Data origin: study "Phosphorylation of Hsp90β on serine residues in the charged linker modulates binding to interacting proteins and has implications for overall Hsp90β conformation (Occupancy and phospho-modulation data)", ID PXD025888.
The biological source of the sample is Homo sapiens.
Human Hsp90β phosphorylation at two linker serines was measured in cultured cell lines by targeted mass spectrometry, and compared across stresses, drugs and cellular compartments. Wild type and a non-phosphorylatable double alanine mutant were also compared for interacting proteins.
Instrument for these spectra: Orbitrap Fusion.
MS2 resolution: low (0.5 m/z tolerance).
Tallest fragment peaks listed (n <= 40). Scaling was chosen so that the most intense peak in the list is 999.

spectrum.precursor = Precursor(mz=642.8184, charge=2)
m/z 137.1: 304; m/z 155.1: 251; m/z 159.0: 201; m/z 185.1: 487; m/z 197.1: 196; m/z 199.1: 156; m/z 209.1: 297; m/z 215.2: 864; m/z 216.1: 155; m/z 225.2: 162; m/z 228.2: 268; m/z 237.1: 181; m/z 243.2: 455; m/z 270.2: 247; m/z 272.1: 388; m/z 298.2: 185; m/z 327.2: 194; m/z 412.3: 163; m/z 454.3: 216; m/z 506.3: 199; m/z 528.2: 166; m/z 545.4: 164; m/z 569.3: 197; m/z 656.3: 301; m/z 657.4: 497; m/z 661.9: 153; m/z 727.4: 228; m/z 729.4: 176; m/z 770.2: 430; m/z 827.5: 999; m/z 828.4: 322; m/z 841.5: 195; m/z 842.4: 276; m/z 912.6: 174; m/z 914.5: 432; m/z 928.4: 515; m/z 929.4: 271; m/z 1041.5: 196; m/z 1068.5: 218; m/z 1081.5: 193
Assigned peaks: y1 +R(+10.01) (185.1), y2 +L (298.2), y4 +TE (528.2), y5 +E (657.4), y6 +I (770.2), y7 +G (827.5), y8 +S (914.5), y9++ +P (506.3), y10 +G (1068.5), y11-H2O++ (569.3), b2-H2O (199.1), a8 (729.4), y7 isotope (828.4)
Peptide candidates:
1) ESGPSGIETELR(+10.01)	99%
Modified residues: a heavy SILAC label on R12; Theoretical neutral mass: 1283.6233 Da; Matched intensity: 38%; Protein: WD repeat-containing protein 36 (WDR36, Q8NI36); Residues: 793-804; Observed mass: 1283.622 Da; Order not shown by the fragments: E1-S2, T9-E10